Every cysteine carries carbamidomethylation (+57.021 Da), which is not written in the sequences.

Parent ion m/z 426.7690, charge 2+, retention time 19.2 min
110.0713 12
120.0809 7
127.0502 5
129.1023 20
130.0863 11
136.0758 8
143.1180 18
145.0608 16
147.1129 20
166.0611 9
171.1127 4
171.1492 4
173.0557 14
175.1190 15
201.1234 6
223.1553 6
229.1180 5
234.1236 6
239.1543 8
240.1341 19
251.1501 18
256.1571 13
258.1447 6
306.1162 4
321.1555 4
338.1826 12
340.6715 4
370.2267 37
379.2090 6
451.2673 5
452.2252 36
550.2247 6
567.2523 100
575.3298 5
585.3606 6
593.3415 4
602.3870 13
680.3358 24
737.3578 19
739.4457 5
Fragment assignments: {"147.1129": "y1", "602.3870": "y5", "739.4457": "y6", "370.2267": "y6++", "251.1501": "b2", "379.2090": "b3", "593.3415": "b5", "129.1023": "y1-H2O", "130.0863": "y1-NH3", "585.3606": "y5-NH3", "575.3298": "b5-H2O", "223.1553": "a2", "110.0713": "imm H"}
First choice: LHQLTLK
Confidence: 99%
Next best: none close
PTMs: none | Molecular formula: C39H69N11O10 | Calculated monoisotopic mass: 851.5229 Da | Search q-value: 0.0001 | Measured neutral mass: 851.523 Da

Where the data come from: The peptides come from proteins digested with trypsin. Measured on Orbitrap Exploris 480 (HCD).